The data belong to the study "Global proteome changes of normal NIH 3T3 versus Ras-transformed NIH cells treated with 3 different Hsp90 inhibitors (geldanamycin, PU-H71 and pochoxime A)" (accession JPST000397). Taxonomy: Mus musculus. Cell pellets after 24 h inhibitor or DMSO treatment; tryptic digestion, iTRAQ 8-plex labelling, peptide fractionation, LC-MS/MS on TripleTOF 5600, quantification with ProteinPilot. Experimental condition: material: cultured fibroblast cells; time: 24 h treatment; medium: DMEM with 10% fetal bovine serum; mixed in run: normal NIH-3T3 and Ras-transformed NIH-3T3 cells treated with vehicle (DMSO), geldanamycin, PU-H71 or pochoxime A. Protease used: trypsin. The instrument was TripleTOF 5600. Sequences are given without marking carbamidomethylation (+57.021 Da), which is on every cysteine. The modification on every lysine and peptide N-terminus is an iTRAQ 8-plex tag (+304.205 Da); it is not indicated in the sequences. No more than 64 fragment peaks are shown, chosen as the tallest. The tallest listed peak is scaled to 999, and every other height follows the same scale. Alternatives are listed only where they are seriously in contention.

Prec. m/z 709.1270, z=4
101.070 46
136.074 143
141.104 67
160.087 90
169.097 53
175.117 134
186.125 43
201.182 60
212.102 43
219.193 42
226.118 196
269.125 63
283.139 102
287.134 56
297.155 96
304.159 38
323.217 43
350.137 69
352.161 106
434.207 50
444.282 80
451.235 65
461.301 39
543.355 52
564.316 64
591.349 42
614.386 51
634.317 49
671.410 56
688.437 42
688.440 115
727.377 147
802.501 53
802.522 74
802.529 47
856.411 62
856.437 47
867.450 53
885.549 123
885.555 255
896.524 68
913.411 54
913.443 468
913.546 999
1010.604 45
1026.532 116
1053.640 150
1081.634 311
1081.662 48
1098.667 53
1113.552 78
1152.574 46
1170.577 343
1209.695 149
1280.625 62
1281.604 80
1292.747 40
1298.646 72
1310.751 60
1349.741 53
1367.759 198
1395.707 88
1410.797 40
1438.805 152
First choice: RVAGPQPAQTGAPQGSLGEYLFER
Chance of being right: 0.99
Modifications: only the fixed ones; Elemental formula: C118[13C]7H197N36[15N]O38; Matched intensity: 80%; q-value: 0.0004; Observed mass: 2832.479 Da; Order taken from the database: R1-G4, P5-Q6
Fragment assignments:
101.070 46 imm. Q
136.074 143 imm. Y
141.104 67 internal PA-28
160.087 90 ?
169.097 53 internal PA
175.117 134 y1
186.125 43 ?
201.182 60 ?
212.102 43 ?
219.193 42 ?
226.118 196 y3(2+)
269.125 63 ?
283.139 102 internal GPQ
287.134 56 y2-17
297.155 96 internal QPA
304.159 38 y2
323.217 43 ?
350.137 69 internal GEY
352.161 106 ?
434.207 50 y3-17
444.282 80 ?
451.235 65 y3
461.301 39 ?
543.355 52 b2-17
564.316 64 y4
591.349 42 ?
614.386 51 b3-17
634.317 49 ?
671.410 56 b4-17
688.437 42 ?
688.440 115 b4
727.377 147 y5
802.501 53 ?
802.522 74 ?
802.529 47 ?
856.411 62 y6
856.437 47 ?
867.450 53 ?
885.549 123 ?
885.555 255 a6
896.524 68 b6-17
913.411 54 ?
913.443 468 y7
913.546 999 b6
1010.604 45 b7
1026.532 116 y8
1053.640 150 a8
1081.634 311 b8
1081.662 48 ?
1098.667 53 ?
1113.552 78 y9
1152.574 46 y10-18
1170.577 343 y10
1209.695 149 b9
1280.625 62 y11-18
1281.604 80 y11-17
1292.747 40 b10-18
1298.646 72 y11
1310.751 60 b10
1349.741 53 b11-18
1367.759 198 b11
1395.707 88 y12
1410.797 40 ?
1438.805 152 b12